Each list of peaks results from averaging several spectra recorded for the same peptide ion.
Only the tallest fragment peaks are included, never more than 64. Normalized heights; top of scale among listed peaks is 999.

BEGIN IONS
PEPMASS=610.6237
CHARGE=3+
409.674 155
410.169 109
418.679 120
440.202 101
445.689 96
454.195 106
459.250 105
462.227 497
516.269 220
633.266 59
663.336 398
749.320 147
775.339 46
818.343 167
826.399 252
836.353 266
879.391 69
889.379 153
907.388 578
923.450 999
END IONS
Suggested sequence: GQGHPTGNSAPYFGPSQK
Est. probability: 90%
Not ruled out: -
Mods: none; Calculated monoisotopic mass: 1828.8493 Da; Bonds covered: 7 of 17; Stretches of unproven order: G1-N8, P15-K18
Ions assigned: 409.674 b9-H2O^2 | 410.169 b9-NH3^2 | 418.679 b9^2 | 445.689 b10-NH3^2 | 454.195 b10^2 | 459.250 y4 | 462.227 y8^2 | 516.269 y5 | 663.336 y6 | 749.320 b8 | 818.343 b9-H2O | 826.399 y7 | 836.353 b9 | 879.391 a10 | 889.379 b10-H2O | 907.388 b10 | 923.450 y8

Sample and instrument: Species sampled: Zea mays. The method of fragmentation was CID.